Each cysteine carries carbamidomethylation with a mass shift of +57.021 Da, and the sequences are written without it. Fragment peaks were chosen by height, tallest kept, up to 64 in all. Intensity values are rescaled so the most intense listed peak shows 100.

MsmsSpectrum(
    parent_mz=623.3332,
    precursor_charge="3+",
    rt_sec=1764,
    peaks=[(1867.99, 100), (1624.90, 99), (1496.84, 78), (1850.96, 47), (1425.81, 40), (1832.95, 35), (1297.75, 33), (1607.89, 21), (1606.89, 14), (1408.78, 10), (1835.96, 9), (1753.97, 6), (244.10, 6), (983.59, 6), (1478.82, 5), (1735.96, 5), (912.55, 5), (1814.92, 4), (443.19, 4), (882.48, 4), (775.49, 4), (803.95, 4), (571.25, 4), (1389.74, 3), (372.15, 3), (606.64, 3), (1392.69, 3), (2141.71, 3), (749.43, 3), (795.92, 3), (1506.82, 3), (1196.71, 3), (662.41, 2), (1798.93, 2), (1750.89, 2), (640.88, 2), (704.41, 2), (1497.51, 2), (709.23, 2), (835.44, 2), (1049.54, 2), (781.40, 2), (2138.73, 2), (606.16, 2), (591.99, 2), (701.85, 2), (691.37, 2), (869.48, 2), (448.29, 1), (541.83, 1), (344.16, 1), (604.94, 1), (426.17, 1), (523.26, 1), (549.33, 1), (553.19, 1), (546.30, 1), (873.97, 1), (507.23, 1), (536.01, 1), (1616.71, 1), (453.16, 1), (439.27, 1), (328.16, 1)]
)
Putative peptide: DQQAQTNVAHLLTLSTK
Conf.: 99%
Other possibilities: nothing close
Modified residues: none | Calculated mass: 1866.9799 Da | Explained intensity: 73% | Bond coverage: 11 of 16 | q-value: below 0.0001
Peaks accounted for: 1867.99 [prec], 1624.90 [y15], 1496.84 [y14], 1425.81 [y13], 1297.75 [y12], 1607.89 [y15-NH3], 1606.89 [y15-H2O], 1408.78 [y13-NH3], 244.10 [b2], 983.59 [y9], 1478.82 [y14-H2O], 1735.96 [y16-NH3], 912.55 [y8], 443.19 [b4], 775.49 [y7], 803.95 [y15-H2O++], 571.25 [b5], 372.15 [b3], 1196.71 [y11], 662.41 [y6], 704.41 [y13-H2O++], 701.85 [b13-H2O++], 541.83 [y10++], 344.16 [a3], 549.33 [y5]

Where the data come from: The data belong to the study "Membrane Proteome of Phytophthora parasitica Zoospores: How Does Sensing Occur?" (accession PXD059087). The biological source of the sample is Phytophthora nicotianae. Recorded for this sample: material: zoospore flagella membrane fraction; time: zoospore stage; medium: V8 liquid medium, then 2% water agar for 7 days, zoospores released in water; extract: membrane-enriched (Mem-PER), SDS-PAGE gel band in-gel tryptic digest. Digestion of the proteins employed trypsin. Recorded on timsTOF Pro.